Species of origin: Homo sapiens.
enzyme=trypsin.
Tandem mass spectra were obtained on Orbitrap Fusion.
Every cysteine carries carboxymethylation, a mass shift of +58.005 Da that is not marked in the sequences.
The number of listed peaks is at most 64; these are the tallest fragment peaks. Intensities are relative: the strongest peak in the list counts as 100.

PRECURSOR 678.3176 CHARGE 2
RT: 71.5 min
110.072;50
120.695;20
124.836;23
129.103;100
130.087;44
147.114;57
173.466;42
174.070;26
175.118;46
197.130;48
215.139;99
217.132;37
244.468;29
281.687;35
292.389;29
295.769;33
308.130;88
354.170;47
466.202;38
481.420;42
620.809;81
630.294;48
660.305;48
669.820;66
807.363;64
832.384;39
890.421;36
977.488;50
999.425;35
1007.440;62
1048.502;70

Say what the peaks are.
[(147.114, "y1"), (308.130, "y2"), (466.202, "y4"), (620.809, "y10 2+"), (630.294, "b5"), (890.421, "b7"), (977.488, "b8"), (1048.502, "b9"), (129.103, "y1-H2O"), (130.087, "y1-NH3"), (669.820, "p-NH3 2+")]

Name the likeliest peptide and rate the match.
DRTQEFLSACK, 99%

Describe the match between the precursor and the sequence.
Theory gives m/z 678.3166; the error is then +1.4 ppm.

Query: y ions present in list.
y1, y2, y4 and y10.